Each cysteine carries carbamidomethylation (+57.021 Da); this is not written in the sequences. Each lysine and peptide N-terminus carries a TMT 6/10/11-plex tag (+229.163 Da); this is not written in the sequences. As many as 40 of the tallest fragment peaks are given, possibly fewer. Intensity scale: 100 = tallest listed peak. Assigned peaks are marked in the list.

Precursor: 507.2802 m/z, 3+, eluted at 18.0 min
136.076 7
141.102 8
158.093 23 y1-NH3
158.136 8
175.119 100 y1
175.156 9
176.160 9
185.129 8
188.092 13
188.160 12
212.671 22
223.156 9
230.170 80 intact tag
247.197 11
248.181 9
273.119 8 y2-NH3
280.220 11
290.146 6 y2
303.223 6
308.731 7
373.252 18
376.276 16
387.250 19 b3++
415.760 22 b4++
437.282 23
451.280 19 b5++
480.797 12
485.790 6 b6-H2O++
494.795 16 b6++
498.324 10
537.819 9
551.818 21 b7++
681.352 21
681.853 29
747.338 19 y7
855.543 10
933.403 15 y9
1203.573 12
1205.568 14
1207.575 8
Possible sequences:
  KGEGASNQN[Deamidated]R | 0.99
Formula: C56[13C]8H108N18[15N]2O22
Precursor mass error: +2.1 ppm
Matched intensity: 52%
Taxon: Mus musculus
Order not shown by the fragments: G2-E3

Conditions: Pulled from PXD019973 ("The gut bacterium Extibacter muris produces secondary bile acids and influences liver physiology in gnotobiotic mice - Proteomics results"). This one is from Mus musculus. Experimental condition: material: liver. Digestion was done with trypsin. Instrument = Q Exactive HF.